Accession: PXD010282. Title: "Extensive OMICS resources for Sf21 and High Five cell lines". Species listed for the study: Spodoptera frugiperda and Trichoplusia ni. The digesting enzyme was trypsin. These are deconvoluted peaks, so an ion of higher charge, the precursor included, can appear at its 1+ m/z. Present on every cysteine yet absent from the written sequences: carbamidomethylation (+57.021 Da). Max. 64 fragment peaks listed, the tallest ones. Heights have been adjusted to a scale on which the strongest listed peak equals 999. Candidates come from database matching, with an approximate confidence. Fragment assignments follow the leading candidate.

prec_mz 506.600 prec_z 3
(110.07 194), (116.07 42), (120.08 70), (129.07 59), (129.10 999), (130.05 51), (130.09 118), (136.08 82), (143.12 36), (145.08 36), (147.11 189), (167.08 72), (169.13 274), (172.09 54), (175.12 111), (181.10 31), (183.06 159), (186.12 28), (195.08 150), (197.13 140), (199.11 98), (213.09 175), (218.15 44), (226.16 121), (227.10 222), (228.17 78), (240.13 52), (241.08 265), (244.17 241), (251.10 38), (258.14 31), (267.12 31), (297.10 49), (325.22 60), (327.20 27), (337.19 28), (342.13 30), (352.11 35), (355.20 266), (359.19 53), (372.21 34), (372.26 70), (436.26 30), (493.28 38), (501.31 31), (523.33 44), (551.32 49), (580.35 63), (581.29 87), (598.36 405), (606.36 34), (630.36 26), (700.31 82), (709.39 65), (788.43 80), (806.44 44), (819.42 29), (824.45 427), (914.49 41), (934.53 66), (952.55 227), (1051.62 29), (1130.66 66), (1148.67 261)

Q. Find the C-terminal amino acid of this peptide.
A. Lysine, written K.

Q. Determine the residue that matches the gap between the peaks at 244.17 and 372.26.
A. Gap: 128.09 | Match: lysine (K) | Residue mass: 128.09

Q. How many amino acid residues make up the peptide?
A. It contains 13 residues.

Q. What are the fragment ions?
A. y1 +K = 147.11 | y2 +P = 244.17 | y3 +K = 372.26 | y4 +E = 501.31 | y5 +P = 598.36 | y7 +PE = 824.45 | y8 +K = 952.55 | y9 +V = 1051.62 | y10 +P = 1148.67 | b2 +(-17.03)-QE = 241.08 | y1-H2O = 129.10 | y1-NH3 = 130.09 | y2-H2O = 226.16 | y5-H2O = 580.35 | y6-H2O = 709.39 | y6-H2O++ = 355.20 | y7-H2O = 806.44 | y8-H2O = 934.53 | y10-H2O = 1130.66 | b3-H2O = 352.11 | a2 = 213.09 | a3 = 342.13 | int(PV-CO) = 169.13 | int(PV) = 197.13 | int(EP-CO) = 199.11 | int(EP) = 227.10 | int(VK) = 228.17 | int(EK-H2O) = 240.13 | int(EK) = 258.14 | int(PVK) = 325.22 | int(PVKPE) = 551.32 | int(PEPEK) = 581.29

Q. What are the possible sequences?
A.
1. (-17.03)-QEEPVKPEPEKPK (prob. 99%)

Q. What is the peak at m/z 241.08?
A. The peak at m/z 241.08 is assigned to b2, which represents the first 2 residues (QE), charge 1+.

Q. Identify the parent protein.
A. SFRICE_016488 (SFRICE_016488, A0A2H1VVL6, Spodoptera frugiperda), residues 639 to 651 (shared; other genes: 1).